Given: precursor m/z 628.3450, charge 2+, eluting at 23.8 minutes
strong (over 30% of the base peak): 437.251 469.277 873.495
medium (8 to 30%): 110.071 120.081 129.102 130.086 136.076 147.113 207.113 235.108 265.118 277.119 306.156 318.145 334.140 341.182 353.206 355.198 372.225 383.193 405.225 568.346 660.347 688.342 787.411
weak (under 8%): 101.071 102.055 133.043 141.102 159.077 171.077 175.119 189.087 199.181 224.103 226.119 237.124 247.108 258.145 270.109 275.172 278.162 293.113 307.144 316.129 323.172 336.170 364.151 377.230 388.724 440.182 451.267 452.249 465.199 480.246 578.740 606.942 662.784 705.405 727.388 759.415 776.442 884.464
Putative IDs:
#1 [Gln->pyro-Glu]-QSALPAHVPPQK (very strong)
Modifications: cyclisation to pyroglutamate on the N-terminus; Error: +2.7 ppm; Matched intensity: 69%; Bonds covered: 9 of 11; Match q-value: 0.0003; Source protein: Prosaposin (Psap, Q61207); Precursor neutral mass: 1254.675 Da; Order taken from the database: Q1-A3
Identified fragments: 469.277 -> y4; 873.495 -> y8; 437.251 -> y8++; 688.342 -> b7; 787.411 -> b8; 129.102 -> y1-H2O; 147.113 -> y1; 110.071 -> H immonium; 405.225 -> int(PAHV); 355.198 -> y3-NH3; 130.086 -> y1-NH3; 372.225 -> y3; 568.346 -> y5; 383.193 -> b4; 353.206 -> y6++; 660.347 -> a7; 306.156 -> int(PAH); 776.442 -> y7; 705.405 -> y6; 258.145 -> y2-NH3; 451.267 -> y4-H2O; 101.071 -> Q immonium; 323.172 -> int(PPQ); 226.119 -> int(PQ); 759.415 -> y7-NH3; 159.077 -> int(SA); 171.077 -> a2; 452.249 -> y4-NH3; 388.724 -> y7++; 884.464 -> b9; 270.109 -> b3; 480.246 -> b5; 275.172 -> y2

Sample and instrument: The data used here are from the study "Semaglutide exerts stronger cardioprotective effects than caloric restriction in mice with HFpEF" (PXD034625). In terms of species, the sample is from Mus musculus. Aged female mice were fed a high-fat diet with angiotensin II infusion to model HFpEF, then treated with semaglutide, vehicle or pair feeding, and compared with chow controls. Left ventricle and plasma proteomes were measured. Sample details: material: blood plasma. Digestion protease: trypsin. The spectra were recorded with HCD fragmentation.